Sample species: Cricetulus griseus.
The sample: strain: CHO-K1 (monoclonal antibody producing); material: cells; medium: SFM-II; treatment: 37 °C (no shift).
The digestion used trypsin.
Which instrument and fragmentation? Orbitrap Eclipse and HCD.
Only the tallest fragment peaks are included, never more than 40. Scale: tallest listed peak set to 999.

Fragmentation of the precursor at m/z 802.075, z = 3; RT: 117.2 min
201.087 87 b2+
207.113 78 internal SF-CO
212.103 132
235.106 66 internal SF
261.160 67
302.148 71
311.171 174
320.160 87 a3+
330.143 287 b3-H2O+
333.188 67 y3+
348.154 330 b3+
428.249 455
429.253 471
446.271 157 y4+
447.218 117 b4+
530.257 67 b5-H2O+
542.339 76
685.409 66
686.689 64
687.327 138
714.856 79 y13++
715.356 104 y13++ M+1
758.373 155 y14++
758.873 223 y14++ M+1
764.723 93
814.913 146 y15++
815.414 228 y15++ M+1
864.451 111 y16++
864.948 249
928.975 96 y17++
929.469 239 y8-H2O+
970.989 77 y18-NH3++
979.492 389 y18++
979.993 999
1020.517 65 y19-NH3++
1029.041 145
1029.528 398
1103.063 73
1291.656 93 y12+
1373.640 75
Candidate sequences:
* (+42.01)-ASFVTEVLSHSGSLEKEDLGTR, 0.90
Modified residues: acetylation on the N-terminus
Formula: C103H166N28O38
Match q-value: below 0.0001
Neutral mass: 2403.203 Da
Residues the ladder does not order: A1-S2, S11-D18, G20-R22